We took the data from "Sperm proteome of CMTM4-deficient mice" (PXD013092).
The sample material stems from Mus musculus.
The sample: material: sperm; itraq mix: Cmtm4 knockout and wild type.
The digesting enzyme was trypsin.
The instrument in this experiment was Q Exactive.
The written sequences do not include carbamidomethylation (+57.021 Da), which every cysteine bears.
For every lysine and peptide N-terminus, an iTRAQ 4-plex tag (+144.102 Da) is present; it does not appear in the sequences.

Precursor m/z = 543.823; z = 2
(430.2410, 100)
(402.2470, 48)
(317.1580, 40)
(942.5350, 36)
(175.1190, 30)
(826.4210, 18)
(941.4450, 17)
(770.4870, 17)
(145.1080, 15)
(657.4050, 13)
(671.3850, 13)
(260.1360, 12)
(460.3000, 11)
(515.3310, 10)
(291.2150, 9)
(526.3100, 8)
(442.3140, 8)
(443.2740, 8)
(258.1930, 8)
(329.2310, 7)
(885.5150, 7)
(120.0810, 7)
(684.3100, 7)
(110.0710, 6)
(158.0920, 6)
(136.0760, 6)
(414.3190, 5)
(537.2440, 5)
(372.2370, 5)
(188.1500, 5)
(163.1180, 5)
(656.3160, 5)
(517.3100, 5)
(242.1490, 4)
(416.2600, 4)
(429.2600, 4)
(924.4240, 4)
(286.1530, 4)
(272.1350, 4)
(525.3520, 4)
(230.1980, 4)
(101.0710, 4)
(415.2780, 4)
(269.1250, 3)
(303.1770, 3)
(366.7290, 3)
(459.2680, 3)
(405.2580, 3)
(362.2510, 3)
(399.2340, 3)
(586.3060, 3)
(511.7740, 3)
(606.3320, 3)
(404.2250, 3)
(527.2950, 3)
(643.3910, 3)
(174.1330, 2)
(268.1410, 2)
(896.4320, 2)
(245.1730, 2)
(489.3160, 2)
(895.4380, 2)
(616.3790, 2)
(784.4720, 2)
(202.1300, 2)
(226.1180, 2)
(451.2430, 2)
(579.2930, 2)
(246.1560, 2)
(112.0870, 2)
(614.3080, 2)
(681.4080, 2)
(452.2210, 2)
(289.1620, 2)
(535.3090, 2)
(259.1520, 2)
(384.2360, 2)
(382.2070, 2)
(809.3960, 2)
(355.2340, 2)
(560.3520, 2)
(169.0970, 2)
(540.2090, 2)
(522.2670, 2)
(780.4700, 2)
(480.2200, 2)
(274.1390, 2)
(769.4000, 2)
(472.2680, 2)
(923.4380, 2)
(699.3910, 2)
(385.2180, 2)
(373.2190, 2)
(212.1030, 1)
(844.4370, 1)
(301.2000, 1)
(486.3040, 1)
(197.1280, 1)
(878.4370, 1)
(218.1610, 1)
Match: GDIIQLQR (0.98)
PTMs: only the fixed ones | Molecular formula: C44[13C]3H83N14[15N]O14 | Cleavages seen: 6 of 7 | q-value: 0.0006 | Protein's organism: Mus musculus | Neutral mass: 1085.631 Da | Residues the ladder does not order: I4-Q5
Peaks accounted for: immonium Q 101.0710, immonium R-NH3 112.0870, intact tag 145.1080, y_1-NH3 158.0920, a_1 174.1330, y_1 175.1190, b_1 202.1300, int. IQ 242.1490, y_2-NH3 286.1530, a_2 289.1620, y_2 303.1770, b_2 317.1580, int. IIQ 355.2340, y_3-NH3 399.2340, a_3 402.2470, y_3 416.2600, b_3 430.2410, y_4-H2O 526.3100, y_4-NH3 527.2950, p-NH3(2+) 535.3090, a_5 643.3910, y_5 657.4050, b_5 671.3850, y_6 770.4870, b_6 784.4720, y_7 885.5150